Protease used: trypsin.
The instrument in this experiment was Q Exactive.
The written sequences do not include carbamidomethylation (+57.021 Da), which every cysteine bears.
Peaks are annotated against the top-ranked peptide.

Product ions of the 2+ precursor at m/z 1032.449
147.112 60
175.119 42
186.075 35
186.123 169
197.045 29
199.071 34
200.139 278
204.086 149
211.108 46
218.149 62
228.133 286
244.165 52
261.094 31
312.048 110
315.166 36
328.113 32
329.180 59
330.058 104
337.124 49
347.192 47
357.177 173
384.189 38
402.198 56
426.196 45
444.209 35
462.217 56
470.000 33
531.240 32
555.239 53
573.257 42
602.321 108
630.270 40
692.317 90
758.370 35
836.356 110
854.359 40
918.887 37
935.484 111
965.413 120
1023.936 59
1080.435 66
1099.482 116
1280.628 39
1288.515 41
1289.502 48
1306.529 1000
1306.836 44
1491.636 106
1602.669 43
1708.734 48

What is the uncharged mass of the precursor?
2062.883 Da = 2 × (m/z − 1.00728).

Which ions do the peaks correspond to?
y1 = 147.112; y2 = 218.149; y3 = 347.192; y4 = 462.217; y6 = 692.317; y8 = 836.356; y9 = 965.413; y10 = 1080.435; y12 = 1306.529; y14 = 1491.636; y16++ = 854.359; y17++ = 918.887; b2 = 228.133; b3 = 357.177; b4 = 444.209; b5 = 573.257; b6 = 630.270; b7 = 758.370; b10 = 1099.482; b15 = 1602.669; y12-H2O = 1288.515; y12-NH3 = 1289.502; b2-NH3 = 211.108; b4-H2O = 426.196; b5-H2O = 555.239; a2 = 200.139; a3 = 329.180; precursor-NH3++ = 1023.936; internal-GK = 186.123; internal-EGK = 315.166; internal-SEGK = 402.198

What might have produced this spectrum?
NLESEGKPEDEGSTEDEAK, firm, 99%

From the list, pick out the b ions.
b2, b3, b4, b5, b6, b7, b10 and b15.

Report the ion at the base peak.
The ion y12 gives the peak at m/z 1306.529; it corresponds to the last 12 residues (PEDEGSTEDEAK), charge 1+.

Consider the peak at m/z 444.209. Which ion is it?
Ion: b4. m/z: 444.209. Corresponds to the first 4 residues (NLES), charge 1+.

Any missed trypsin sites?
Zero missed sites.